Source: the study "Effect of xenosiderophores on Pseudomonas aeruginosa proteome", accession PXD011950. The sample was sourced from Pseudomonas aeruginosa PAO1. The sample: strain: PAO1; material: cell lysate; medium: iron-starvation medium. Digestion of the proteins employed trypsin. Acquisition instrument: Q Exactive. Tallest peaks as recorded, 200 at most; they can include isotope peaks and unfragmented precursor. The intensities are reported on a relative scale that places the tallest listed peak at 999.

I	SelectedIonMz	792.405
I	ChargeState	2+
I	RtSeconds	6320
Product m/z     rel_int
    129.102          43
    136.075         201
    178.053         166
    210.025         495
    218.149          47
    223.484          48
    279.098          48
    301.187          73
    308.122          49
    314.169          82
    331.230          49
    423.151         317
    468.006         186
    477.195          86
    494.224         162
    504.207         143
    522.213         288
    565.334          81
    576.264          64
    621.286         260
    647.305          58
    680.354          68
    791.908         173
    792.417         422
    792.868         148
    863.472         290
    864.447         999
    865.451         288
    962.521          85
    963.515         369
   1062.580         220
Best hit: SGYDVVVPSN[Deamidated]SFLAK 98%
Formula: C72H110N16O24 | Monoisotopic mass: 1582.7879 Da | Explained intensity: 63% | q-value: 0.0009 | Protein: Putrescine-binding periplasmic protein SpuD (spuD, Q9I6J1) | Precursor neutral mass: 1582.795 Da | Order taken from the database: S1-Y3, P8-S9, S11-F12, A14-K15
Peak annotations:
m/z 218.149: y2
m/z 331.230: y3
m/z 565.334: y5
m/z 680.354: y6
m/z 864.447: y8
m/z 963.515: y9
m/z 1062.580: y10
m/z 308.122: b3
m/z 423.151: b4
m/z 522.213: b5
m/z 621.286: b6
m/z 129.102: y1-H2O
m/z 504.207: b5-H2O
m/z 494.224: a5
m/z 279.098: internal YD
m/z 314.169: internal DVV
m/z 647.305: internal PSN[Deamidated]SFL
m/z 136.075: Imm-Y
m/z 865.451: y8 M+1